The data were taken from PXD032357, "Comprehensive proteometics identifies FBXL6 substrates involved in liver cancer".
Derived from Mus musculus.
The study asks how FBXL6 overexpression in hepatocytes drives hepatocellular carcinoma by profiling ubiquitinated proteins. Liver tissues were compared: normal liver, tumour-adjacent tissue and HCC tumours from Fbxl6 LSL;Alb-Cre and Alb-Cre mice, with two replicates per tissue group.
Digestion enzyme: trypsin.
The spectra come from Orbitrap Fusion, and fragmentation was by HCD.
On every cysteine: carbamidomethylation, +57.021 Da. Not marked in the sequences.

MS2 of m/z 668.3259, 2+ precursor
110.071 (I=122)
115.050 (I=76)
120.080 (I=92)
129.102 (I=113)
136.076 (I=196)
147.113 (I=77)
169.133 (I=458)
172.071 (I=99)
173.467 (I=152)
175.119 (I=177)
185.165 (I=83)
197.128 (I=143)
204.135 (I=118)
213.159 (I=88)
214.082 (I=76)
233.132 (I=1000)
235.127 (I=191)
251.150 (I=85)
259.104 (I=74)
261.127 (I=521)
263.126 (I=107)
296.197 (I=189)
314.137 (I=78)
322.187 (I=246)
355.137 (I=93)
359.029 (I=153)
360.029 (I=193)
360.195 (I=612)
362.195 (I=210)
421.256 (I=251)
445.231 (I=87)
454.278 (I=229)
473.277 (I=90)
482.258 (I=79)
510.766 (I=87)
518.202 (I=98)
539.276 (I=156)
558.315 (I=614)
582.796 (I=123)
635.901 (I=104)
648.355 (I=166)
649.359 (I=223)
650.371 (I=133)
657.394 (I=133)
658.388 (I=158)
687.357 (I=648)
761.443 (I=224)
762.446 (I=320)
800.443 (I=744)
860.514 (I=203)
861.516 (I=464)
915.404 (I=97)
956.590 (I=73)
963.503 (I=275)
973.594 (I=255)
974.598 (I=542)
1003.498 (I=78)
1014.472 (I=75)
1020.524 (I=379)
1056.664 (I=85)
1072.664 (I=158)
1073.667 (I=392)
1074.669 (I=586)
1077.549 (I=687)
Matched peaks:
- y1 +R, 175.119
- y2 +F, 322.187
- y3 +V, 421.256
- y4 +H, 558.315
- y5 +E, 687.357
- y6 +L, 800.443
- y7 +Y, 963.503
- y7²⁺, 482.258
- y8 +G, 1020.524
- y8²⁺, 510.766
- y9 +G, 1077.549
- y9²⁺, 539.276
- y10²⁺ +S, 582.796
- b2 +GG, 115.050
- b3 +G, 172.071
- b4 +S, 259.104
- b10, 915.404
- b11 +V, 1014.472
- y8-NH3, 1003.498
- b6-H2O, 355.137
- b7-H2O, 518.202
- immonium H, 110.071
- immonium F, 120.080
- immonium Y, 136.076
Suggested sequence: GGGSGGYLEHVFR
Posterior probability: 99%
Other candidates: n/a
Molecular formula: C59H86N18O18 | Precursor mass error: +0.4 ppm | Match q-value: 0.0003 | Source protein: Cytosolic iron-sulfur assembly component 3 (Ciao3, Q7TMW6) | Position in protein: 313-325 | Taxon: Mus musculus | Order not fixed by the main ion series: none